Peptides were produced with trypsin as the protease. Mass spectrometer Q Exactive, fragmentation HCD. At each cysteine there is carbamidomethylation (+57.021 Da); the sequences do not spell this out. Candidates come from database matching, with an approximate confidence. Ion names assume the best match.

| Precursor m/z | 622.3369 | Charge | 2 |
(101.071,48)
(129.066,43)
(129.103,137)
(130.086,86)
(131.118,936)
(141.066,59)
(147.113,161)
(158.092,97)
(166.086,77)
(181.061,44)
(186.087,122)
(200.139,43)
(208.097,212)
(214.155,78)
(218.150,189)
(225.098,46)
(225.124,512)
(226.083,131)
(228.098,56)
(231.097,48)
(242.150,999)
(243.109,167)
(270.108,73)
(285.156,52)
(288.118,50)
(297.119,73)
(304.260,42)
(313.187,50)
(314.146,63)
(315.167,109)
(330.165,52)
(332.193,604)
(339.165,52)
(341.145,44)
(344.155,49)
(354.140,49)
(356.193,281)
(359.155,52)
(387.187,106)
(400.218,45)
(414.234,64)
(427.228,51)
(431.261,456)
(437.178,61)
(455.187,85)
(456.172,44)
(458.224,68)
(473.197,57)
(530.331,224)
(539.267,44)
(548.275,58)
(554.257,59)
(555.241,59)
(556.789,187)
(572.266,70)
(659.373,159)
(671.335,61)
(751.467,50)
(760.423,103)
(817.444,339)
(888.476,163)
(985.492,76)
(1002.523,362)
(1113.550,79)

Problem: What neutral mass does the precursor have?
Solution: Computed: 1242.659 Da. Method: (m/z − 1.00728) × 2.

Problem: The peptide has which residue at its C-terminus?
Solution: K (lysine).

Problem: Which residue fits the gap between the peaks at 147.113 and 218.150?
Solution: The observed gap, 71.037, agrees with the residue mass of alanine (A), 71.037.

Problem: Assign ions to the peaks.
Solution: 147.113: y1 +K | 218.150: y2 +A | 332.193: y3 +N | 431.261: y4 +V | 530.331: y5 +V | 659.373: y6 +E | 760.423: y7 +T | 817.444: y8 +G | 888.476: y9 +A | 1002.523: y10 +N | 242.150: b2 +IQ | 356.193: b3 +N | 427.228: b4 +A | 129.103: y1-18 | 130.086: y1-17 | 200.139: y2-18 | 315.167: y3-17 | 414.234: y4-17 | 400.218: y8-18(2+) | 985.492: y10-17 | 1113.550: y11-17 | 556.789: y11-18(2+) | 225.124: b2-17 | 339.165: b3-17 | 214.155: a2 | 129.066: internal AG | 158.092: internal NA-28 | 186.087: internal NA | 231.097: internal TE | 243.109: internal QN | 270.108: internal GTE-18 | 285.156: internal VNA | 288.118: internal GTE | 313.187: internal VVN | 314.146: internal QNA | 330.165: internal TEV | 344.155: internal NAGT | 359.155: internal AGTE | 387.187: internal GTEV | 101.071: immonium Q

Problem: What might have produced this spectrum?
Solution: IQNAGTEVVNAK
Probability correct: 0.99

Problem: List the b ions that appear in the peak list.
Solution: b2, b3 and b4.

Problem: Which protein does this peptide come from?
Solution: Ldh_1_C domain-containing protein (A0A1I8JP52), residues 22 to 33 (shared; other genes: 8).

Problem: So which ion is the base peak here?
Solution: Peak m/z 242.150 -> b2: the first 2 residues (IQ), charge 1+.